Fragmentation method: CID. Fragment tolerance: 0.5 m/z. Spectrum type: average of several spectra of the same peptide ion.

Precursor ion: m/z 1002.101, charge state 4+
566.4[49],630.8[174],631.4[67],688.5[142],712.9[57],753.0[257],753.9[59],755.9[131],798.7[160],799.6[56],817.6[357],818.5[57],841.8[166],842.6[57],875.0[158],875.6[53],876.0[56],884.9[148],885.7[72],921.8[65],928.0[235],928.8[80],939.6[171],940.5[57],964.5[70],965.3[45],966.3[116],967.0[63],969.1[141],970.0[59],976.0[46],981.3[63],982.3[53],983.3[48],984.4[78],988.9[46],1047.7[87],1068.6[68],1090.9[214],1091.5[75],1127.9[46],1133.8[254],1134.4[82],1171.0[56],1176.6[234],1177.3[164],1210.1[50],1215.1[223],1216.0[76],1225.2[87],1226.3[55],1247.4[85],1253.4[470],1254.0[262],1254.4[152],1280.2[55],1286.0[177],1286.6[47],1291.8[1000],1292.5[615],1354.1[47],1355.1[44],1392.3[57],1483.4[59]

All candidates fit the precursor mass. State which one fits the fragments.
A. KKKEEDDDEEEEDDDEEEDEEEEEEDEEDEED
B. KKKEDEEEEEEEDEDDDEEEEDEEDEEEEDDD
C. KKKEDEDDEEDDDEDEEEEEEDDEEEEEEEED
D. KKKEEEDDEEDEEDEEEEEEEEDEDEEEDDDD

The answer is D, KKKEEEDDEEDEEDEEEEEEEEDEDEEEDDDD. Count the b and y ions that match: 5 for A, 4 for B, 5 for C and 25 for D.

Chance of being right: 99%
Fragment assignments: y8+ at 981.3, y10+ at 1225.2, y12+ at 1483.4, b9++ at 566.4, b10++ at 630.8, b11++ at 688.5, b12++ at 753.0, b13++ at 817.6, b14++ at 875.0, b15++ at 939.6, b17++ at 1068.6, b18+++ at 755.9, b19+++ at 798.7, b20+++ at 841.8, b21+++ at 884.9, b22+++ at 928.0, b23+++ at 966.3, b25+++ at 1047.7, b27+++ at 1133.8, b28+++ at 1176.6, b29+++ at 1215.1, b31+++ at 1291.8, b8-H2O+ at 984.4, y10+ 13C at 1226.3